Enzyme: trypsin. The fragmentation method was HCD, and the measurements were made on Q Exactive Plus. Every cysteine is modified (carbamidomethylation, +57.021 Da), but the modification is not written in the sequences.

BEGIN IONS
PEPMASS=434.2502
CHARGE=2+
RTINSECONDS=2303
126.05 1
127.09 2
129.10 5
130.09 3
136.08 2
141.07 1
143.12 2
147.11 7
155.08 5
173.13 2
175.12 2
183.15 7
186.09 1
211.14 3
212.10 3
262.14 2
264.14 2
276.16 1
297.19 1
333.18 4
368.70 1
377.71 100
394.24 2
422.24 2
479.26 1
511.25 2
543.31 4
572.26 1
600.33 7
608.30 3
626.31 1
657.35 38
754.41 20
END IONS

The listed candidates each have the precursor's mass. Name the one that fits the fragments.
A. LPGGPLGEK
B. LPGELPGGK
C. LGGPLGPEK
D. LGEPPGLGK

(A)
Per candidate, the matched b and y ions number 10 for A, 6 for B, 5 for C and 3 for D.

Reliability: 99%
Identified fragments: 127.09 = int. PG-CO | 129.10 = y1-H2O | 130.09 = y1-NH3 | 147.11 = y1 | 155.08 = int. PG | 183.15 = a2 | 211.14 = b2 | 212.10 = int. PGG | 276.16 = y2 | 333.18 = y3 | 368.70 = y8-H2O++ | 377.71 = y8++ | 394.24 = a5 | 422.24 = b5 | 479.26 = int. PGGPLG | 543.31 = y5 | 600.33 = y6 | 657.35 = y7 | 754.41 = y8